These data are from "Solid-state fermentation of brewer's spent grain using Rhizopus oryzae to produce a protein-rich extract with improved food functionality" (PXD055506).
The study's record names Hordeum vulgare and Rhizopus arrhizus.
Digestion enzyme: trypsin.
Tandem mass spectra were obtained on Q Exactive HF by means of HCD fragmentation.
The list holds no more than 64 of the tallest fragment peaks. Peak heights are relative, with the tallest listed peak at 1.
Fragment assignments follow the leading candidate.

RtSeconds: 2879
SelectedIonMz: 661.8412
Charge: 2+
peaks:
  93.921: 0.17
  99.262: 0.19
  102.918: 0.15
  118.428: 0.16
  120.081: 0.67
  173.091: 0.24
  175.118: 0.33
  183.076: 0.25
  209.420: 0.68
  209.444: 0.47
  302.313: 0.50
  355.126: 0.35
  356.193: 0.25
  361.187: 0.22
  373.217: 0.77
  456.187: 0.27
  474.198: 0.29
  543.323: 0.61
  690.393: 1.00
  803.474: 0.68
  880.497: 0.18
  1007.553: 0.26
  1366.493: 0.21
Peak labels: y1 +R = 175.118, y3 +PT = 373.217, y5 +GI = 543.323, y6 +F = 690.393, y7 +L = 803.474, y9 +GF = 1007.553, y3-NH3 = 356.193, b2-H2O = 183.076, b4-H2O = 355.126, a2 = 173.091, immonium F = 120.081
Proposed sequence: EADGFLFGIPTR
Estimated probability: 99%
PTMs: none | Molecular formula: C61H91N15O18 | Precursor error: +0.9 ppm | Backbone bonds with an ion: 6 of 11 | Measured neutral mass: 1321.668 Da